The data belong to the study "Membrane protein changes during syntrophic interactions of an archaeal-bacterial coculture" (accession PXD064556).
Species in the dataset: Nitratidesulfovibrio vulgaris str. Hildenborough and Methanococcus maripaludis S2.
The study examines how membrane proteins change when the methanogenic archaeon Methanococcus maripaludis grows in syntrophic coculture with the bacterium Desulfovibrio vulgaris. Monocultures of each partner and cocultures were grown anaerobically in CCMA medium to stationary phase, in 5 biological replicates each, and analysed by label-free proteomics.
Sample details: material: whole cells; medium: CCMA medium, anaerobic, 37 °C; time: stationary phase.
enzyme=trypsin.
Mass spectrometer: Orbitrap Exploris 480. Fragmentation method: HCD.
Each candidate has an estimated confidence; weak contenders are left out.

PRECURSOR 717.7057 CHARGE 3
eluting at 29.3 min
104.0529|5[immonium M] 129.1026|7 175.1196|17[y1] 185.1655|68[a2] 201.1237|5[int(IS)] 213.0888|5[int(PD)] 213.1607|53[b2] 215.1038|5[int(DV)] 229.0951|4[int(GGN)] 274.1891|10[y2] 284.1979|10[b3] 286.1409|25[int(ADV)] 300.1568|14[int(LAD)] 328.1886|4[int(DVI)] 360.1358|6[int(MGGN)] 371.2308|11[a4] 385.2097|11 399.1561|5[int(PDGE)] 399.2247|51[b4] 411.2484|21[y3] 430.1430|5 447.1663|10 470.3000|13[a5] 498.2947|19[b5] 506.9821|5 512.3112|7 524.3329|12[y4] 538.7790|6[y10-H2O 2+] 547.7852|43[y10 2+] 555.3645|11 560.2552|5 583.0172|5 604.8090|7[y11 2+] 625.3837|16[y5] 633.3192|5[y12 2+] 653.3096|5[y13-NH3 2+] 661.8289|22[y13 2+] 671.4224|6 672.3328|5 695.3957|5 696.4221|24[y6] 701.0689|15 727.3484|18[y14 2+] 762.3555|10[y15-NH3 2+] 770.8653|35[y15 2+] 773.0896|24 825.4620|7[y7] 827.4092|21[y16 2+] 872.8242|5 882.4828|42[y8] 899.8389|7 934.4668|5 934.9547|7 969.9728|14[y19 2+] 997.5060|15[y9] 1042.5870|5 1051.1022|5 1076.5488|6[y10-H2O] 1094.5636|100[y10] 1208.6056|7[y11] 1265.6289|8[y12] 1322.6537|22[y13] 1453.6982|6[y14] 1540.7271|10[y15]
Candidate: VLADVISMGGNPDGEATLHVR
Reliability: very strong
Modified residues: none | Chemical formula: C91H151N27O31S | Theoretical neutral mass: 2150.0790 Da | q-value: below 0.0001 | Protein: Lipoprotein, putative (DVU_3128, Q726I0) | Observed mass: 2150.095 Da | Residues the ladder does not order: V1-L2